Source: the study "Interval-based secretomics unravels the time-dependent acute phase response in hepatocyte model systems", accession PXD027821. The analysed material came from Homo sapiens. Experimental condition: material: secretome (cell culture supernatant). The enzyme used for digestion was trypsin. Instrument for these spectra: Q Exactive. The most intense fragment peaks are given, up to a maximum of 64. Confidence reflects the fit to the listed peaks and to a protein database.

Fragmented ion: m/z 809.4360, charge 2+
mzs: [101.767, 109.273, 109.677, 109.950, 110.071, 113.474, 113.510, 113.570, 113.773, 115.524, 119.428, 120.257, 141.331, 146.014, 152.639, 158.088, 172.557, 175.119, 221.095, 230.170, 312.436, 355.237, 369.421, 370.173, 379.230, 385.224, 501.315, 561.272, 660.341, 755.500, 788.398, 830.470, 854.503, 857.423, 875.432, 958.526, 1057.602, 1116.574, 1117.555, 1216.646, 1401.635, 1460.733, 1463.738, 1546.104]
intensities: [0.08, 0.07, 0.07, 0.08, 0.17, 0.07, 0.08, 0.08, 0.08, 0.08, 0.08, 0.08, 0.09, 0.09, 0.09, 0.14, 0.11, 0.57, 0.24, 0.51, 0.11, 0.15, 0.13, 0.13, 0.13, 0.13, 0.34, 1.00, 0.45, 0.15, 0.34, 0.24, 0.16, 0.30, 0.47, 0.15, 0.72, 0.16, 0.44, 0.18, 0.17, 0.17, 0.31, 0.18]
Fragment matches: 175.119 -> y1, 230.170 -> whole tag, 385.224 -> y3-17, 501.315 -> y4, 561.272 -> b3, 660.341 -> b4, 788.398 -> b5, 830.470 -> y7, 857.423 -> b6-18, 875.432 -> b6, 958.526 -> y8, 1057.602 -> y9, 1117.555 -> b8
Best hit: [TMT6plex]-SEDVQSIEVQVR [very strong, 99%]
Molecular formula: C65[13C]4H117N18[15N]O25
Calculated mass: 1616.8573 Da
Mass error: +0.1 ppm
Matched intensity: 59%
Taxon: Homo sapiens
Precursor neutral mass: 1616.857 Da